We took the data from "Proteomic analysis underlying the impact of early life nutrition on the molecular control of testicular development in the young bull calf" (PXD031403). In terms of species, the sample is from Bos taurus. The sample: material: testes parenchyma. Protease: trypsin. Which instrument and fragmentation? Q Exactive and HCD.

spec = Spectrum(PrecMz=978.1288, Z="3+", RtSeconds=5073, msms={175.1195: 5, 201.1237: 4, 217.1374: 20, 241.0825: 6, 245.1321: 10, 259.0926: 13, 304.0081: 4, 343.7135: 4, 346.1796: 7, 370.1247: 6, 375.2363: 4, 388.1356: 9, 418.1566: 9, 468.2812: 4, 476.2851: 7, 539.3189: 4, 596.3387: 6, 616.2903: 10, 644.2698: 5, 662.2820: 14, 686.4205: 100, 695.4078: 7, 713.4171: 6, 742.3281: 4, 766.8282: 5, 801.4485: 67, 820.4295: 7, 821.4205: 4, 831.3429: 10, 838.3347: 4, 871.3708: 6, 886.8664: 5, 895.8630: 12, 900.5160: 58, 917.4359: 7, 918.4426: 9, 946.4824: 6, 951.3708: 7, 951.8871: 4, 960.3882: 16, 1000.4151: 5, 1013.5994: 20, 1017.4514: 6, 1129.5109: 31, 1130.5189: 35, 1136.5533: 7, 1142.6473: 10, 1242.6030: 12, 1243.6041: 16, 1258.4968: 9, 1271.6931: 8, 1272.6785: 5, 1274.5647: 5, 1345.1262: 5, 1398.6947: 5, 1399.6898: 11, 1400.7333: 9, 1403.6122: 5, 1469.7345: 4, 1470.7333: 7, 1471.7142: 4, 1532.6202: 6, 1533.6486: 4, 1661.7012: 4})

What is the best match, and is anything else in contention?
1. MLTGSGDPKEEEEEEEELVDPLTTVR [very strong]

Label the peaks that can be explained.
175.12 (y1), 217.14 (a2), 241.08 (int. EE-18), 245.13 (b2), 259.09 (int. EE), 343.71 (y6^2), 346.18 (b3), 370.12 (int. EEE-18), 375.24 (y3), 388.14 (int. EEE), 476.29 (y4), 644.27 (b7-18), 662.28 (b7), 686.42 (y6), 742.33 (int. PKEEEE), 766.83 (b14^2), 801.45 (y7), 831.34 (b15^2), 886.87 (b16-18^2), 895.86 (b16^2), 900.52 (y8), 951.37 (b17-18^2), 951.89 (b17-17^2), 960.39 (b17^2), 1013.60 (y9), 1142.65 (y10), 1271.69 (y11), 1274.56 (b12), 1400.73 (y12), 1403.61 (b13), 1661.70 (b15)
Further peaks fit a co-eluting peptide: TVLTAAGVLPDGPFPQDEK (2+), giving 201.12 (b2), 616.29 (y5), 713.42 (b8), 917.44 (y8), 1129.51 (y10), 1242.60 (y11), 1398.69 (y13), 1469.73 (y14)